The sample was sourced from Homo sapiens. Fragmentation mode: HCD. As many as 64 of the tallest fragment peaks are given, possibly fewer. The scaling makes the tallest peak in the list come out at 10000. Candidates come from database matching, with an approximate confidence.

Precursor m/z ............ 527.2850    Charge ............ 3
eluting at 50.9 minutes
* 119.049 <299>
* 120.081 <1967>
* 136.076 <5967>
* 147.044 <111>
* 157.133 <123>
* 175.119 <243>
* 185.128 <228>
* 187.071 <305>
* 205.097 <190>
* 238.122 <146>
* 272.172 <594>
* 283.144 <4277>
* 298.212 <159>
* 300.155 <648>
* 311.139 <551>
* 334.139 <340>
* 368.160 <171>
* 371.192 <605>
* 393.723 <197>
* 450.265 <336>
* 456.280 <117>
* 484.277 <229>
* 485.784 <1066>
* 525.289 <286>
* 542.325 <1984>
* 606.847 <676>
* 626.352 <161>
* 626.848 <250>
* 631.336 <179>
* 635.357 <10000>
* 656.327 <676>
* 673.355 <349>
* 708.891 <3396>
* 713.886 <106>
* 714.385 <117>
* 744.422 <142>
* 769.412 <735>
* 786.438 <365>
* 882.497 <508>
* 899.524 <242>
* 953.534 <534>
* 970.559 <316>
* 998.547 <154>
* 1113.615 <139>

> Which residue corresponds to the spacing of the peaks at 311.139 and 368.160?
Subtraction gives 57.021, which matches the residue mass of glycine (G) (57.021).

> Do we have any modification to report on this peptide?
Negative.

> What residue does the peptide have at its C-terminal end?
The residue is arginine (R).

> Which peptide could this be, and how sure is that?
YFGEIALLMNRPR
Estimated confidence: 99%

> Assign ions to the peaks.
120.08 → imm. F
136.08 → imm. Y
157.13 → int(IA-CO)
175.12 → y1
185.13 → int(IA)
187.07 → int(GE)
205.10 → int(FG)
272.17 → y2
283.14 → a2
298.21 → int(IAL)
300.16 → int(GEI)
311.14 → b2
334.14 → int(FGE)
368.16 → b3
371.19 → int(GEIA)
393.72 → y6^2+
450.27 → y7^2+
485.78 → y8^2+
525.29 → y4-NH3
606.85 → y10^2+
626.35 → y11-H2O^2+
626.85 → y11-NH3^2+
635.36 → y11^2+
656.33 → y5-NH3
673.36 → y5
708.89 → y12^2+
769.41 → y6-NH3
786.44 → y6
882.50 → y7-NH3
899.52 → y7
953.53 → y8-NH3
970.56 → y8

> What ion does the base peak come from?
You are looking at y11^2+ at m/z 635.357, which corresponds to the last 11 residues (GEIALLMNRPR), charge 2+.